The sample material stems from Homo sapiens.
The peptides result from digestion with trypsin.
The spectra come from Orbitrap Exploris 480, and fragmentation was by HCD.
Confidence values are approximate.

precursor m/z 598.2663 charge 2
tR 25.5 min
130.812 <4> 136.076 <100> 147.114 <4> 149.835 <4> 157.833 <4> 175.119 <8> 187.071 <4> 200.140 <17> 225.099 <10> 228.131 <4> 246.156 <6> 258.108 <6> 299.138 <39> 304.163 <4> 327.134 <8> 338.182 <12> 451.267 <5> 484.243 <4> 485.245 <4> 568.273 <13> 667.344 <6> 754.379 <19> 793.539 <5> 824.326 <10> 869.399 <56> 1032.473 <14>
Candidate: YYDSVYTER
Match confidence: very high
PTMs: none; Cleavages seen: 7 of 8; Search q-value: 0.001; Protein match: Dipeptidyl peptidase 4 (DPP4, P27487); Position in protein: 661-669; Termini: one end was not made by the enzyme; Order not shown by the fragments: Y6-T7
Peak identities: {"imm(Y)": 136.08, "y1": 175.12, "a2": 299.14, "y2": 304.16, "b2": 327.13, "y4": 568.27, "y5": 667.34, "y6": 754.38, "y7": 869.40, "y8": 1032.47}